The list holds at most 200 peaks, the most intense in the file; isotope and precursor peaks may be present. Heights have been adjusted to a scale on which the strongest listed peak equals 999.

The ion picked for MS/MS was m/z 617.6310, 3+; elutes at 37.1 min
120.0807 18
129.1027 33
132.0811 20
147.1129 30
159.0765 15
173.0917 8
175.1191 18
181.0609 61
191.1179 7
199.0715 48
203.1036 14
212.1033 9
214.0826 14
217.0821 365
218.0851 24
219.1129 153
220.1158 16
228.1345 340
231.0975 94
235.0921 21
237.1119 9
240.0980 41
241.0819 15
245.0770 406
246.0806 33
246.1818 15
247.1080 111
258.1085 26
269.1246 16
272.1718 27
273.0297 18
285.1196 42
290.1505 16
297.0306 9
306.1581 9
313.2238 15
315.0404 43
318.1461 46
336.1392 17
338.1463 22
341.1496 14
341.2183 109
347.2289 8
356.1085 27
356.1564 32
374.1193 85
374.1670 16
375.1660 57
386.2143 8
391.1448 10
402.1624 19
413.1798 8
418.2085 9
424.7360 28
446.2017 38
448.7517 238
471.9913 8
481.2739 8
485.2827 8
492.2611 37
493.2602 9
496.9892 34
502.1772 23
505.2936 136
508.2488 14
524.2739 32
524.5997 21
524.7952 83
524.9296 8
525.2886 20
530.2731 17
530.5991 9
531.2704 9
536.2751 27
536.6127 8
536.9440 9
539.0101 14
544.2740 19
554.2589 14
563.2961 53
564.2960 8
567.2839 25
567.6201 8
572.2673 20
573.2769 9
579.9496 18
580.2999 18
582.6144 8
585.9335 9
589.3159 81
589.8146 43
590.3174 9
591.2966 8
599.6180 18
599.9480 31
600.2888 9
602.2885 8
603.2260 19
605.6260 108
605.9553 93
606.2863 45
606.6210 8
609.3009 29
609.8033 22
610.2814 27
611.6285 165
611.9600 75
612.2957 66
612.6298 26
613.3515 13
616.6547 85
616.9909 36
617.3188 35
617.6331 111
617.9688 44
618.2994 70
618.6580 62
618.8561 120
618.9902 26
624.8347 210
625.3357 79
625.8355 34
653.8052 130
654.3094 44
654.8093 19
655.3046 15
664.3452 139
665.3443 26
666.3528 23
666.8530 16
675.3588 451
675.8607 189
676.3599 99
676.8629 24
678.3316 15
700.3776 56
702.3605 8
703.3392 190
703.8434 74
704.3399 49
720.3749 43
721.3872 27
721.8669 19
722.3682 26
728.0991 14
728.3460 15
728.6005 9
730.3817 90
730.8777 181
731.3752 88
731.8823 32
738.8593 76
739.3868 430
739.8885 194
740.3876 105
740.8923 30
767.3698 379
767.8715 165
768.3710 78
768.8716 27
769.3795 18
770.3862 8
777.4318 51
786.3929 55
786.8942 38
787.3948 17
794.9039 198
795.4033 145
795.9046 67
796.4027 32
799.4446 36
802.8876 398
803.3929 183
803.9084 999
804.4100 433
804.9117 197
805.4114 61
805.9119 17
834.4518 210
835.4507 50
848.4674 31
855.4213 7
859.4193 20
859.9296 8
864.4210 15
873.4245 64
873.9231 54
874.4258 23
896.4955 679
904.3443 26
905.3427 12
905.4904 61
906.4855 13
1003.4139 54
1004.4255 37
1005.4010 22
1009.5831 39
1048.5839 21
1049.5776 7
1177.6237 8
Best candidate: DEEQTAESIKNQMTVK - high
Mods: none
Molecular formula: C75H127N21O31S
Calculated mass: 1849.8728 Da
Precursor mass error: -0.9 ppm
Matched intensity: 51%
Bonds covered: 12 of 15
Protein match: DNA replication licensing factor MCM6 (MCM6, Q14566)
Protein positions: 317-332
Species: Homo sapiens
Residues the ladder does not order: D1-E2, N11-M13
Annotation: 129.1027 = y1-H2O; 147.1129 = y1; 173.0917 = TA internal; 217.0821 = a2; 218.0851 = a2 isotope; 240.0980 = EQ-H2O internal; 245.0770 = b2; 246.0806 = b2 isotope; 246.1818 = y2; 258.1085 = EQ internal; 347.2289 = y3; 356.1085 = b3-H2O; 374.1193 = b3; 424.7360 = y7^2+; 481.2739 = y8^2+; 493.2602 = y13^3+; 502.1772 = b4; 524.7952 = y9^2+; 536.2751 = y14^3+; 536.6127 = y14^3+ isotope; 536.9440 = y14^3+ 2nd isotope; 589.3159 = y10^2+; 589.8146 = y10^2+ isotope; 590.3174 = y10^2+ 2nd isotope; 603.2260 = b5; 611.6285 = precursor-H2O^3+; 611.9600 = precursor-H2O^3+ isotope; 612.2957 = precursor-H2O^3+ 2nd isotope; 612.6298 = precursor-H2O^3+ 3rd isotope; 617.6331 = precursor^3+; 617.9688 = precursor^3+ isotope; 618.2994 = precursor^3+ 2nd isotope; 624.8347 = y11^2+; 625.3357 = y11^2+ isotope; 625.8355 = y11^2+ 2nd isotope; 675.3588 = y12^2+; 675.8607 = y12^2+ isotope; 676.3599 = y12^2+ 2nd isotope; 676.8629 = y12^2+ 3rd isotope; 702.3605 = y6-H2O; 703.3392 = y6-NH3; 704.3399 = y6-NH3 isotope; 720.3749 = y6; 730.3817 = y13-H2O^2+; 730.8777 = y13-NH3^2+; 731.3752 = y13-NH3^2+ isotope; 731.8823 = y13-NH3^2+ 2nd isotope; 739.3868 = y13^2+; 739.8885 = y13^2+ isotope; 740.3876 = y13^2+ 2nd isotope; 740.8923 = y13^2+ 3rd isotope; 794.9039 = y14-H2O^2+; 795.4033 = y14-H2O^2+ isotope; 795.9046 = y14-H2O^2+ 2nd isotope; 796.4027 = y14-H2O^2+ 3rd isotope; 803.9084 = y14^2+; 804.4100 = y14^2+ isotope; 804.9117 = y14^2+ 2nd isotope; 805.4114 = y14^2+ 3rd isotope; 848.4674 = y7; 859.4193 = y15-H2O^2+; 1003.4139 = b9; 1004.4255 = b9 isotope; 1048.5839 = y9; 1177.6237 = y10

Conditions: The biological source of the sample is Homo sapiens. The peptides come from proteins digested with trypsin. Precursor fragmentation: HCD.